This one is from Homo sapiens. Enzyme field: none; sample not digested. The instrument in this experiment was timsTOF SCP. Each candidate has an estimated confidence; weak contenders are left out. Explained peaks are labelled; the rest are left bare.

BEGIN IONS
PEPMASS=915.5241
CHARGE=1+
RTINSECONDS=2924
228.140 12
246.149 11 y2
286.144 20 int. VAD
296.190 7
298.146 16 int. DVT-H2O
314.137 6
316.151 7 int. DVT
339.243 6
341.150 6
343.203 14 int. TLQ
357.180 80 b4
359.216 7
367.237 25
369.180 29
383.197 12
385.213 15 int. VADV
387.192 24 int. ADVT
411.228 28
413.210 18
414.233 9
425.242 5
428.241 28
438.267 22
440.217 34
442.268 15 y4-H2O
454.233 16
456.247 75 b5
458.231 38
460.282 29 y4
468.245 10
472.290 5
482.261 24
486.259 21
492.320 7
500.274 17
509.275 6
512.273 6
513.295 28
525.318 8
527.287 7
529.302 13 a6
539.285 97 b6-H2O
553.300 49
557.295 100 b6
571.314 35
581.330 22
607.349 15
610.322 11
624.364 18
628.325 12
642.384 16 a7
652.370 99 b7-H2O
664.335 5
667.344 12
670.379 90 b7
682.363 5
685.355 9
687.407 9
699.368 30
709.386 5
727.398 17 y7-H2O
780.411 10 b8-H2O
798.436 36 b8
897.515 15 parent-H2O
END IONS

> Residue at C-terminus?
V (valine).

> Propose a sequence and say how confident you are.
AVADVTLQV
How sure: 99%

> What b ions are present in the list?
b4, b5, b6, b7 and b8.

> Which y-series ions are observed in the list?
y2 and y4.

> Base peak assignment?
The identity of the m/z 557.295 peak is b6: the first 6 residues (AVADVT), charge 1+.

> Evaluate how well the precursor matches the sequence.
Taking 915.5146 as the calculated m/z, the error equals +10.4 ppm.